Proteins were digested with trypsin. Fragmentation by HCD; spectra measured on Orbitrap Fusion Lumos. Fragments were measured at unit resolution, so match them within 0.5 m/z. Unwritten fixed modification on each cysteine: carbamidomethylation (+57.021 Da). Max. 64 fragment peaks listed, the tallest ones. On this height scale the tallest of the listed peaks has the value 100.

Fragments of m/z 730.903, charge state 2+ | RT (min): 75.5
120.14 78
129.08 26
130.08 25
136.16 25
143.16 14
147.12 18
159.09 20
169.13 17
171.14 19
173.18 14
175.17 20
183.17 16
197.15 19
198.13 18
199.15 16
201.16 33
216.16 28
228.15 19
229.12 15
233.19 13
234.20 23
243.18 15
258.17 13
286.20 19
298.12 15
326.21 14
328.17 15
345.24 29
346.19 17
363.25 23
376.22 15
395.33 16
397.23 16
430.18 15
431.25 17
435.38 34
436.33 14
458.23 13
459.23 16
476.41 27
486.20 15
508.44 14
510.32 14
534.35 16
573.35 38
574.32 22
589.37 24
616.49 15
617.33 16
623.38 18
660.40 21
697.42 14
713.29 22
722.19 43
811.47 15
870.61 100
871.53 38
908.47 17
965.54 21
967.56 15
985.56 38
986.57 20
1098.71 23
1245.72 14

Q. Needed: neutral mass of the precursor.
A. 1459.791 Da, found by subtracting 1.00728 from the m/z and multiplying the difference by 2.

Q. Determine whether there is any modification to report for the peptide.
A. None.

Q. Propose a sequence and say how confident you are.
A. QSFLDPLALLESK [0.99]

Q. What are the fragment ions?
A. immonium F (120.14), y(1)-H2O (129.08), y(1) (147.12), b(2) (216.16), y(2) (234.20), b(3)-H2O or y(3)-H2O (345.24), y(3) or b(3) (363.25), b(4)-H2O or y(4)-H2O (458.23), b(4)-NH3 or y(4)-NH3 (459.23), y(4) or b(4) (476.41), b(5)-H2O (573.35), y(5) (589.37), y(11)²⁺ (623.38), y(6) (660.40), precursor-H2O²⁺ (722.19), y(8) (870.61), y(8) iso1 (871.53), b(9)-H2O or y(9)-H2O (967.56), y(9) or b(9) (985.56), y(10) or b(10) (1098.71), y(11) (1245.72)

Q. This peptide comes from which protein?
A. Endophilin-A (A0A913XHA1), residues 137 to 149.